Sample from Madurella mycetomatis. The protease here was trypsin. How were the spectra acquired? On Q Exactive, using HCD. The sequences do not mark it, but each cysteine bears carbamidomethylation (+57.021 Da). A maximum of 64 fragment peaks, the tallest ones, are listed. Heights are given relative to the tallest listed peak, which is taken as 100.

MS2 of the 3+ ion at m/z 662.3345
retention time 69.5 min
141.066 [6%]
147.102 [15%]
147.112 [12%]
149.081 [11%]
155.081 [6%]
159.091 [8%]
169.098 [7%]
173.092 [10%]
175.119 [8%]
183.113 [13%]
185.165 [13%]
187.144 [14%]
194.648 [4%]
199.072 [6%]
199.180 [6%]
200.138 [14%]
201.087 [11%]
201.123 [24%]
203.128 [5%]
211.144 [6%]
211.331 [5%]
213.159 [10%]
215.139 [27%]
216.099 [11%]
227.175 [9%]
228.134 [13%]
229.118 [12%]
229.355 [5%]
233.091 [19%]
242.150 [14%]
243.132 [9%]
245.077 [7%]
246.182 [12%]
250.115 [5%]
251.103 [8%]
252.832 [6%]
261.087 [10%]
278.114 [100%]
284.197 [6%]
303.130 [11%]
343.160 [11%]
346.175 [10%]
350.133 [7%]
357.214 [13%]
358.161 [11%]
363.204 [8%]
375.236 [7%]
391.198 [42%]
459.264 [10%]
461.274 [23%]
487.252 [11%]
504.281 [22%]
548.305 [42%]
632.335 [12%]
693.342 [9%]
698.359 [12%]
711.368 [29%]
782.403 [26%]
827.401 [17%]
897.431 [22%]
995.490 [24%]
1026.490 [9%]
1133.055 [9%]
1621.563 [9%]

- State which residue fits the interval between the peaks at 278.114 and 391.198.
  They sit 113.084 apart, and that matches leucine or isoleucine (L/I) (residue mass 113.084).

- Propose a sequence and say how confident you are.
    YNIIQVDLEDAYSSQVK (prob. 99%)

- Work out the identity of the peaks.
  278.114 = b2, 391.198 = b3, 548.305 = y5, 711.368 = y6, 215.139 = internal LE-CO, 782.403 = y7, 201.123 = internal DL-CO, 461.274 = y4, 504.281 = b4, 897.431 = y8, 233.091 = internal YS-H2O, 242.150 = internal IQ, 200.138 = internal NI-CO, 357.214 = y3-NH3, 228.134 = internal NI, 632.335 = b5, 147.112 = y1, 229.118 = internal DL, 246.182 = y2, 303.130 = internal SSQ, 216.099 = internal SQ, 343.160 = internal QVD, 487.252 = b4-NH3, 358.161 = internal DLE, 261.087 = b2-NH3, 243.132 = internal LE, 227.175 = internal II, 251.103 = internal YS, 363.204 = a3, 350.133 = internal DAY, 245.077 = internal ED, 199.180 = internal II-CO, 250.115 = a2